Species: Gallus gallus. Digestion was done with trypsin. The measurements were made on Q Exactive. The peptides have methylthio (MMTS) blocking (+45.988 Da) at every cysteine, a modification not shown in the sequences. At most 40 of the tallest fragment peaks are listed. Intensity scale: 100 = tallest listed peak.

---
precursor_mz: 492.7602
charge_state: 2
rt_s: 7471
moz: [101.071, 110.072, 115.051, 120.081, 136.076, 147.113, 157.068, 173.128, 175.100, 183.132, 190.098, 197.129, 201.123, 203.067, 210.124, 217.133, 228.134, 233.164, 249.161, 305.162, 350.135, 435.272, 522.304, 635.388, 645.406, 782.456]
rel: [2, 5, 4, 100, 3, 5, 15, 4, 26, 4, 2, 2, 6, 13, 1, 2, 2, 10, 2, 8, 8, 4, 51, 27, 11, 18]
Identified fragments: 435.272 -> y3, 522.304 -> y4, 635.388 -> y5, 782.456 -> y6, 203.067 -> b2, 350.135 -> b3, 305.162 -> y2-NH3, 173.128 -> internal IS-CO, 201.123 -> internal IS, 120.081 -> immonium F
Sequence: SDFISLFR (confident)
Modifications: none
Elemental formula: C46H69N11O13
Calculated mass: 983.5076 Da
Precursor error: -1.8 ppm
Protein match: Nucleoporin 205 (NUP205, E1BV83)
Residues: 48-55
Order not fixed by the main ion series: S1-D2, L6-R8